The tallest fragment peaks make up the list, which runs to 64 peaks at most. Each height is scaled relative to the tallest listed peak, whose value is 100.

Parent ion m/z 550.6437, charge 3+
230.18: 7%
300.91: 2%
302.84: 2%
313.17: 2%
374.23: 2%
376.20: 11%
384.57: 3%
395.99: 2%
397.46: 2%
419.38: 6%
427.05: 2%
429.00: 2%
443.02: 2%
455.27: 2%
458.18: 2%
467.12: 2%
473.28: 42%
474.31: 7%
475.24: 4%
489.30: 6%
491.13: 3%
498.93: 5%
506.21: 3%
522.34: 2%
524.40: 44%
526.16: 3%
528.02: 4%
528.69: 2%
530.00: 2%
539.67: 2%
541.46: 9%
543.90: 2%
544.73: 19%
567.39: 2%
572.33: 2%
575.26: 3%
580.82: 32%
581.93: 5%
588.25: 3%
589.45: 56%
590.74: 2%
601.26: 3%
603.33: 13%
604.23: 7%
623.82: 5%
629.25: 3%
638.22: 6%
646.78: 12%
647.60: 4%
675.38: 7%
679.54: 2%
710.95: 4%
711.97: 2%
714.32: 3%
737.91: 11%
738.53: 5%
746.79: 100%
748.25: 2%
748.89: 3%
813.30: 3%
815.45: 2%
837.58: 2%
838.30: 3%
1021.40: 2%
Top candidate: [TMT6plex]-AGDQLVPDNLK[TMT6plex], carrying a sodium ion in place of a proton (+21.982 Da) at an undetermined site [90%]
Protein: Rab3 GTPase-activating protein catalytic subunit (RAB3GAP1, Q15042)
Position in protein: 552-562
Species: Homo sapiens
Observed mass: 1648.909 Da
Fragment matches:
y1	376.20
y5(2+)	419.38
b3	473.28
b3 iso1	474.31
y2	489.30
b8(2+)	524.40
precursor-H2O(3+)	544.73
y8(2+)	589.45
b4	601.26
y3	603.33
y3 iso1	604.23
y9(2+)	646.78
y10(2+)	675.38
b5	714.32
b6	813.30

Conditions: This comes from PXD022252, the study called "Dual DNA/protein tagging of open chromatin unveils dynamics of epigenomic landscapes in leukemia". The sample material stems from Homo sapiens. Sample conditions: material: nuclear lysate; extract: streptavidin enrichment of biotin-tagged chromatin proteins. The digestion used trypsin. Instrument = LTQ Orbitrap; fragmentation = CID. Fragment masses are of low resolution, good to about 0.5 m/z.